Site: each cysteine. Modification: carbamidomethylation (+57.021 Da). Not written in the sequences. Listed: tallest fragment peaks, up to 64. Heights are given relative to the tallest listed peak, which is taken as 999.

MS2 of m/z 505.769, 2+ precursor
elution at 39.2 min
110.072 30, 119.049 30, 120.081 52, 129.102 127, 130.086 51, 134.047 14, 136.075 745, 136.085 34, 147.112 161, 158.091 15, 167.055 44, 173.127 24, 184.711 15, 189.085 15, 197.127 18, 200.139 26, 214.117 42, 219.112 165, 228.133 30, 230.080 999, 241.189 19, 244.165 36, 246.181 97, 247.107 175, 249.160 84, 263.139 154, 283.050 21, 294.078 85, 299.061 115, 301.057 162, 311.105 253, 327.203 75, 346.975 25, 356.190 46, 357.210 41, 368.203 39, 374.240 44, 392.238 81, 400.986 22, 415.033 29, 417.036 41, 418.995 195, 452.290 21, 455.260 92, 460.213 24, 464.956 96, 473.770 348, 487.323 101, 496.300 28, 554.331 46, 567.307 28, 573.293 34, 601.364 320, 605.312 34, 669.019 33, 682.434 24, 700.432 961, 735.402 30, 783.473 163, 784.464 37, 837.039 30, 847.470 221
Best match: YM(ox)VNLQVK, 99%
Modified residues: oxidation on M2
Elemental formula: C45H75N11O13S
Calculated monoisotopic mass: 1009.5267 Da
Intensity explained: 58%
From protein: Rho-related GTP-binding protein RhoD (RHOD, O00212)
Precursor neutral mass: 1009.523 Da
Annotated peaks:
129.102 → y1-H2O
130.086 → y1-NH3
136.075 → imm(Y)
147.112 → y1
200.139 → internal NL-CO
214.117 → internal VN
228.133 → internal NL
244.165 → y4 2+
246.181 → y2
247.107 → b2-CH4SO
311.105 → b2
327.203 → internal VNL
356.190 → internal NLQ
357.210 → y3-NH3
374.240 → y3
455.260 → internal VNLQ
473.770 → parent-CH4SO 2+
487.323 → y4
601.364 → y5
700.432 → y6
783.473 → y7-CH4SO
847.470 → y7

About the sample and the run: Source species: Homo sapiens. The sample was digested using trypsin. Ions fragmented via HCD.